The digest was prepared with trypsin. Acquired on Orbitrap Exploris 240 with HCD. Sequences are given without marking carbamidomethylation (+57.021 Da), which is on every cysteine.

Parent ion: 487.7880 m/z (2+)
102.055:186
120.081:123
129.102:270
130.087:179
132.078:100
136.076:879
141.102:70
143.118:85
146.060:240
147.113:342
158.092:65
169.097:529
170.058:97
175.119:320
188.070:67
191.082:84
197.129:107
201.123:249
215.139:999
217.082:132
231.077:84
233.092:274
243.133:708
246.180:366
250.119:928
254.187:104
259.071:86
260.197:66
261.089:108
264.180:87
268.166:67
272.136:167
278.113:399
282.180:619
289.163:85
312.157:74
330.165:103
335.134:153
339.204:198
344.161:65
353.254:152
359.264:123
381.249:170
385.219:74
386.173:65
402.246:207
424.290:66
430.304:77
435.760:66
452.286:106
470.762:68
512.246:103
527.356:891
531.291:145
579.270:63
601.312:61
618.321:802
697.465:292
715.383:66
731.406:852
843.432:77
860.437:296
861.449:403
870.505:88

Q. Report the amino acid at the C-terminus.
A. Lysine, written K.

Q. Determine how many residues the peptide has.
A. 9 residues.

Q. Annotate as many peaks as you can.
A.
| m/z | ion |
|---|---|
| 147.113 | y1 +K |
| 246.180 | y2 +V |
| 359.264 | y3 +I |
| 430.304 | y4 +A |
| 527.356 | y5 +P |
| 264.180 | y5^2+ |
| 697.465 | y7 +GI |
| 278.113 | b2 +NY |
| 335.134 | b3 +G |
| 129.102 | y1-18 |
| 130.087 | y1-17 |
| 261.089 | b2-17 |
| 250.119 | a2 |
| 268.166 | GIP internal |
| 282.180 | IPA internal |
| 339.204 | GIPA internal |
| 381.249 | PAIV internal |
| 136.076 | Imm-Y |

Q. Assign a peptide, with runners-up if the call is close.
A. NYGIPAIVK
Probability: 99%

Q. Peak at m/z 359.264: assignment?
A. Peak at m/z 359.264, assigned y3: the last 3 residues (IVK), charge 1+.